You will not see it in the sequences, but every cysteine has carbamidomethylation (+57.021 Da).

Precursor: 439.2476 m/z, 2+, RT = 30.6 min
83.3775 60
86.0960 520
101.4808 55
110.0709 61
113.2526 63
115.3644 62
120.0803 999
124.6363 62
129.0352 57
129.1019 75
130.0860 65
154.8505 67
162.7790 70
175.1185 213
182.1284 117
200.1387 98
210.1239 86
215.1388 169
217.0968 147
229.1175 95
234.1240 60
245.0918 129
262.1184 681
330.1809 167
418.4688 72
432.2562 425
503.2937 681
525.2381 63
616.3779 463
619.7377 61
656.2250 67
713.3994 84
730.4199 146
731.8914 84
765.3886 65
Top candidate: FNIAGTVR
Estimated confidence: confident
Precursor error: -1.3 ppm; Share of listed intensity explained: 69%; Bond coverage: 5 of 7; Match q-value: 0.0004; Neutral mass: 876.481 Da; Order not shown by the fragments: G5-V7
Peak labels: 120.08 imm F, 262.12 b2, 503.29 y5, 86.10 imm L/I, 616.38 y6, 432.26 y4, 175.12 y1, 730.42 y7, 245.09 b2-NH3, 713.40 y7-NH3, 234.12 a2

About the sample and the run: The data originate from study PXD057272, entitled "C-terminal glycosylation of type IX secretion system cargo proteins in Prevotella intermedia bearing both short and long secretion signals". This sample is of Prevotella intermedia ATCC 25611 = DSM 20706 origin. Protein digestion was performed with trypsin. Measurements were performed with Orbitrap Fusion Lumos as the instrument.